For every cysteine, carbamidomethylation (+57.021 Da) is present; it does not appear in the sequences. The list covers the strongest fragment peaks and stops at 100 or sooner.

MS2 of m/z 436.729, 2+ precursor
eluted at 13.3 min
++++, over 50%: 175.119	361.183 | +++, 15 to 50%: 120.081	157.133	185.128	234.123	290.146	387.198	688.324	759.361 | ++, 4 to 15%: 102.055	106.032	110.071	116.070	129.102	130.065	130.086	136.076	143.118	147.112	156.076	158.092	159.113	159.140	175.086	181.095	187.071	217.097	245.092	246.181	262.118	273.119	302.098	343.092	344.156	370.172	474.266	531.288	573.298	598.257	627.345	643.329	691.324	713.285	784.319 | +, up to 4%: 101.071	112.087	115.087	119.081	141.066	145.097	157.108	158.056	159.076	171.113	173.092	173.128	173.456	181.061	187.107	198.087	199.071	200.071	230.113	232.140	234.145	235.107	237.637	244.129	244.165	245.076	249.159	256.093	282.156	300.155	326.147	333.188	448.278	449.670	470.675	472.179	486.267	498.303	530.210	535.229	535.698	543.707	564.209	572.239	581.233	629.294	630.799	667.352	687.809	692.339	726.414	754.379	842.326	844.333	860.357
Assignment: LADSVPDR, 99%
Mods: none; Elemental formula: C36H61N11O14; Explained intensity: 34%; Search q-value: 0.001; Source protein: Glutathione S-transferase GstA (gstA, P0A9D3)
Peak assignments:
* 112.087 = Imm-R-NH3
* 157.108 = y1-H2O+
* 157.133 = a2+
* 158.092 = y1-NH3+
* 175.119 = y1+
* 185.128 = b2+
* 273.119 = y2-NH3+
* 290.146 = y2+
* 300.155 = b3+
* 370.172 = y3-NH3+
* 387.198 = y3+
* 486.267 = y4+
* 573.298 = y5+
* 688.324 = y6+
* 759.361 = y7+

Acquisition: Origin (species): Escherichia coli. Sample details: material: cells; medium: M9 minimal medium with glucose; extract: TCA-acetone protein extract, FASP tryptic digest; treatment: 13C-glucose labelling; dose: 5% 13C atom abundance. Proteins were subjected to digestion with trypsin. The peptide ions were fragmented by HCD; the mass spectrometer was Orbitrap Fusion.